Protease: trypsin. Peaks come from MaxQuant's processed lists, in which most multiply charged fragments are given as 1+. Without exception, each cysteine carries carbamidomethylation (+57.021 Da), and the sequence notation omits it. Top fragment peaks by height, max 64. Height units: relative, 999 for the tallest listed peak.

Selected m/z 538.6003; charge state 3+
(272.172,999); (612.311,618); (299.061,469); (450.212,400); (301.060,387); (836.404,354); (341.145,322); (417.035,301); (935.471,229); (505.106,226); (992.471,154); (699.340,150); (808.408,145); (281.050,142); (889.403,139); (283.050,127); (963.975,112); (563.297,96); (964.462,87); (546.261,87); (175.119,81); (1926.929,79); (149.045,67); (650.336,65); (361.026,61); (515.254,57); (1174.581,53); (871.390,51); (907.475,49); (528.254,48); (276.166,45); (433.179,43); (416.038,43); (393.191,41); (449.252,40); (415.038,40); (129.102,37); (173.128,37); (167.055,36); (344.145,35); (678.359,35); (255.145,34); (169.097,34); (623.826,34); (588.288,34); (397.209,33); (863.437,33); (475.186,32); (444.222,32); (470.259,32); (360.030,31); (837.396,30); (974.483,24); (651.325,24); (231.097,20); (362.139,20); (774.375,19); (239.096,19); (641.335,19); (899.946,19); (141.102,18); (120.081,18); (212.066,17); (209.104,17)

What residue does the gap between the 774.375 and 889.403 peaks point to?
Measured gap 115.028 versus residue mass 115.027: a match to aspartate (D).

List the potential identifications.
1) IATEMLDDIPAGDPR (confidence 99%)

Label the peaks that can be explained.
y1 = 175.12; y2-NH3 = 255.15; y2 = 272.17; int(PAGD) = 341.15; int(LDD) = 344.15; int(TEM) = 362.14; b4-H2O = 397.21; int(ATEM) = 433.18; y4 = 444.22; int(MLDD) = 475.19; y5 = 515.25; b5-H2O = 528.25; b5 = 546.26; y6 = 612.31; b6-H2O = 641.34; b7 = 774.38; b8-H2O = 871.39; b8 = 889.40

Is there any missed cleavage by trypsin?
Count: 0.

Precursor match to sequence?
Expected m/z 538.5995; deviation +1.5 ppm.